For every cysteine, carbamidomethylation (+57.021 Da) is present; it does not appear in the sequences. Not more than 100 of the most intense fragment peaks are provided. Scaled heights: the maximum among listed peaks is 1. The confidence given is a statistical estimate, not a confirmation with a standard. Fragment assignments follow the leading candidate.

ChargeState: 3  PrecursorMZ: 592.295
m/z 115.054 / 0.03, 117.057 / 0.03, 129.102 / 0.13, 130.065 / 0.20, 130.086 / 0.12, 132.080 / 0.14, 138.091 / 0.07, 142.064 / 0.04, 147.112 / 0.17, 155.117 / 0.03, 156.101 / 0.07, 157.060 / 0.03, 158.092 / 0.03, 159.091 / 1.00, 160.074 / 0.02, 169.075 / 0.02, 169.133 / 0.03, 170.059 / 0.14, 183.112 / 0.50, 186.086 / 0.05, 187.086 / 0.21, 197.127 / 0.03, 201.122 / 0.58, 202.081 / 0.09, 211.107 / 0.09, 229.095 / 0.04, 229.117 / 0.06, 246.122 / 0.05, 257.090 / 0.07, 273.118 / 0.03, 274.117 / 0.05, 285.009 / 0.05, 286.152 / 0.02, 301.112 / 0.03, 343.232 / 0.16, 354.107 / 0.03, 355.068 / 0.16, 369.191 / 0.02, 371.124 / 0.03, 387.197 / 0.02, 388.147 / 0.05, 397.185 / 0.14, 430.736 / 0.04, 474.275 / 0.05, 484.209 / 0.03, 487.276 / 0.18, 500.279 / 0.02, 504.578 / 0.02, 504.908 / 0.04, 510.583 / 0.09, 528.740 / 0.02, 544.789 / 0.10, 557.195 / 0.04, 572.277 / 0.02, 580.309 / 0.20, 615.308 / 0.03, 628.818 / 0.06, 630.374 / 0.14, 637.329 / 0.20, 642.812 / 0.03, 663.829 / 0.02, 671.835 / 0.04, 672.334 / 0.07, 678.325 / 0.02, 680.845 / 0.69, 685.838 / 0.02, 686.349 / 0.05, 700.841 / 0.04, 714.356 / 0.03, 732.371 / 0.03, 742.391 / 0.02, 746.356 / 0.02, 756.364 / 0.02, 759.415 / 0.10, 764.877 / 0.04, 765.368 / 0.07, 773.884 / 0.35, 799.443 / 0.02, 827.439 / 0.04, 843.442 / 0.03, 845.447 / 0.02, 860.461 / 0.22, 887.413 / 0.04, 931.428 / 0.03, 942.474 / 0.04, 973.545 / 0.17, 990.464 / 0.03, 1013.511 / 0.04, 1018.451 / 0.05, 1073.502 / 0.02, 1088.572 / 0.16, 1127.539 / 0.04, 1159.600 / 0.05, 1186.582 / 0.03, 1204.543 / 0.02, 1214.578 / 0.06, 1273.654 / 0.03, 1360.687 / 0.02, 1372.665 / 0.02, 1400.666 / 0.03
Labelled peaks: 147.112 -> y1 +K, 343.232 -> y3 +PV, 474.275 -> y4 +M, 630.374 -> y5 +R, 759.415 -> y6 +E, 860.461 -> y7 +T, 430.736 -> y7^2+, 973.545 -> y8 +L, 487.276 -> y8^2+, 1088.572 -> y9 +D, 544.789 -> y9^2+, 1159.600 -> y10 +A, 580.309 -> y10^2+, 1273.654 -> y11 +N, 637.329 -> y11^2+, 1360.687 -> y12 +S, 680.845 -> y12^2+, 773.884 -> y13^2+ +W, 229.117 -> b2 +EV, 129.102 -> y1-H2O, 130.086 -> y1-NH3, 742.391 -> y6-NH3, 843.442 -> y7-NH3, 628.818 -> y11-NH3^2+, 671.835 -> y12-H2O^2+, 672.334 -> y12-NH3^2+, 764.877 -> y13-H2O^2+, 211.107 -> b2-H2O, 397.185 -> b3-H2O, 201.122 -> a2, 387.197 -> a3, 158.092 -> internal-NA-CO, 169.133 -> internal-PV-CO, 186.086 -> internal-NA, 197.127 -> internal-PV, 202.081 -> internal-SN, 246.122 -> internal-WS-CO, 273.118 -> internal-SNA, 274.117 -> internal-WS, 286.152 -> internal-VW, 301.112 -> internal-NAD, 388.147 -> internal-SNAD, 500.279 -> internal-LTER, 159.091 -> imm(W)
Rank 1: EVWSNADLTERMPVK - 0.99
Mods: none
Elemental formula: C77H123N21O25S
Bond coverage: 12 of 14
Observed mass: 1773.863 Da
Residues whose order the peaks leave open: E1-V2, P13-V14

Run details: Sample source (organism): Homo sapiens. The sample was digested using trypsin. The data were collected using HCD fragmentation.